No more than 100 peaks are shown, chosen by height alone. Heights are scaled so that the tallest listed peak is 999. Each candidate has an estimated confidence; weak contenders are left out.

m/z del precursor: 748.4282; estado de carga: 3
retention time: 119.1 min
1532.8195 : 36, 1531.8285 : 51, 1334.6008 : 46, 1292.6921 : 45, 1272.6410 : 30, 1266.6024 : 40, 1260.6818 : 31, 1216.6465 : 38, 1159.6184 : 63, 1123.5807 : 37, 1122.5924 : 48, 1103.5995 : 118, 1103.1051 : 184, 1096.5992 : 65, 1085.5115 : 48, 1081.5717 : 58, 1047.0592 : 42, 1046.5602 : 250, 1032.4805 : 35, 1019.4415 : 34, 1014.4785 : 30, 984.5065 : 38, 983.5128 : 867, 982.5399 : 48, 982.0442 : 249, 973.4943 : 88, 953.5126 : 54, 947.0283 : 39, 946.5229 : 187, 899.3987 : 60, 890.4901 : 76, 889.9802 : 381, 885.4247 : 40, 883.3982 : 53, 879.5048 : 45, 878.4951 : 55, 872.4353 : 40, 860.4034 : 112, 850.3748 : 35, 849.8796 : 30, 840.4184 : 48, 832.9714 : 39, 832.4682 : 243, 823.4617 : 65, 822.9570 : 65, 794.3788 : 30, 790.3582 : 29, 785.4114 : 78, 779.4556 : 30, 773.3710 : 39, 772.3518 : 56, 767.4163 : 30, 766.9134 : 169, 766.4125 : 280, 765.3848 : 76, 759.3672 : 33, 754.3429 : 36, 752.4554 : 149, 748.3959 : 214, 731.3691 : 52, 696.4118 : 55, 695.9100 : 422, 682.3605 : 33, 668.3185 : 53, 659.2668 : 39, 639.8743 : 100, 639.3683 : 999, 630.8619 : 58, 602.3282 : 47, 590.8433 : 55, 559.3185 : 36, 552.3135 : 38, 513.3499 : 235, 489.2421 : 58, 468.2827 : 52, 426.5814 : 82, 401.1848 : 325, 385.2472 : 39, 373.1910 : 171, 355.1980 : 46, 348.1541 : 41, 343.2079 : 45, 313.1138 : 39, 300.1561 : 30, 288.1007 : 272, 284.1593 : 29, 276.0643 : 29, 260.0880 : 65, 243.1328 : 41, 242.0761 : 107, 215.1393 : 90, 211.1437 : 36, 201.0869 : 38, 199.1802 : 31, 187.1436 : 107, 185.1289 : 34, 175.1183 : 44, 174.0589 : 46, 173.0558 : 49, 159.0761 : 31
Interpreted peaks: y1 at 175.1183, y3 at 343.2079, y7 at 779.4556, y10 at 1122.5924, y12 at 1292.6921, y13²⁺ at 682.3605, y15 at 1531.8285, y15²⁺ at 766.4125, y16²⁺ at 822.9570, b2 at 215.1393, b3-H2O at 284.1593, b4-H2O at 355.1980, b5-H2O at 468.2827, a2 at 187.1436, y15²⁺+i at 766.9134, y15²⁺+2i at 767.4163, y16²⁺+i at 823.4617, y15+i at 1532.8195
Assignment: TLSALLLPAAGLEDVSLHVAPR (0.90)
Mods: none
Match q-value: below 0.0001
Protein's organism: Cricetulus griseus
Precursor neutral mass: 2242.263 Da
Stretches of unproven order: T1-L2, S3-L6, P8-A9, G11-L12, E13-V15, S16-V19, A20-P21
Likely co-fragmented peptide: DGSASGTTLLEALDC[Carbamidomethyl]ILPPTRPTDKPLR [z=4] - b2 at 173.0558, b3 at 260.0880, y4 at 513.3499, b9 at 790.3582, b11 at 1032.4805

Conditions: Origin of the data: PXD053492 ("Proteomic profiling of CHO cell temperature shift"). Organism of origin: Cricetulus griseus. Experimental condition: strain: CHO-K1 (monoclonal antibody producing); material: cells; medium: SFM-II; treatment: 37 °C (no shift). The digesting enzyme was trypsin. MS instrument: Orbitrap Eclipse | fragmentation: HCD.